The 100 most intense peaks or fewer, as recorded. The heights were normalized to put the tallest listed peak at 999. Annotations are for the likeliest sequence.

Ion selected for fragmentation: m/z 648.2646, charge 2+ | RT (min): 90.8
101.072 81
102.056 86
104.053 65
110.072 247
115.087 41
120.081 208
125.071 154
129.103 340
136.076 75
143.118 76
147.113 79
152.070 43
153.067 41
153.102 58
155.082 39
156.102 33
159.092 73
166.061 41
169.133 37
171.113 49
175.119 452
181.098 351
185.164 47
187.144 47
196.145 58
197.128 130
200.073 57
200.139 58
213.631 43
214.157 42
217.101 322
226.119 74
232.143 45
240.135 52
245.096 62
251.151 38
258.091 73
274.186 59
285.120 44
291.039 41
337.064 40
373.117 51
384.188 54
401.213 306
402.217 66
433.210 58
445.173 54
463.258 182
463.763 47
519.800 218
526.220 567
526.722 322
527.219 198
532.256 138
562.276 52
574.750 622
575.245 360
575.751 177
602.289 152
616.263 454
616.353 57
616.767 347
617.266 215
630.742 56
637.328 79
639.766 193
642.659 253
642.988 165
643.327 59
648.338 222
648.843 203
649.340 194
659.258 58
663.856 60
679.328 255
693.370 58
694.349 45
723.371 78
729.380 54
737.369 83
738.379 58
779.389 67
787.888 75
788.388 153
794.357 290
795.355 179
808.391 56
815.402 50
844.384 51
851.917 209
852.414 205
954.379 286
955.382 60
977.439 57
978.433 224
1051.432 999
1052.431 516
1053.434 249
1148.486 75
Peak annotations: 175.12 -> y(1) | 401.21 -> y(3) | 532.26 -> y(4) | 679.33 -> y(5) | 794.36 -> y(6) | 954.38 -> y(7) | 1051.43 -> y(8) | 526.22 -> y(8)^2 | 1148.49 -> y(9) | 574.75 -> y(9)^2 | 245.10 -> b(2) | 384.19 -> y(3)-17 | 181.10 -> b(2)-64 | 217.10 -> a(2) | 616.26 -> prec-64^2 | 258.09 -> internal-PC(cam) | 373.12 -> internal-PC(cam)D | 102.06 -> immonium E | 104.05 -> immonium M | 120.08 -> immonium F | 402.22 -> y(3) M+1 | 526.72 -> y(8)^2 M+1 | 527.22 -> y(8)^2 M+2 | 616.77 -> prec-64^2 M+1 | 617.27 -> prec-64^2 M+2 | 795.36 -> y(6) M+1 | 955.38 -> y(7) M+1 | 1052.43 -> y(8) M+1 | 1053.43 -> y(8) M+2
Shortlist: {"M(ox)PPC(cam)DFMPER": 0.99}
Chemical formula: C54H82N14O17S3; Calculated mass: 1294.5145 Da; Error: +0.2 ppm; Intensity explained: 54%; Protein: Alanine--glyoxylate aminotransferase 2, mitochondrial (AGXT2, Q9BYV1); Location: 48-57

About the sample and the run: The sample was prepared from Homo sapiens. Conditions of this sample: method: Q Exactive, LC-MS/MS. Proteins were proteolysed with trypsin. The data were collected using HCD fragmentation.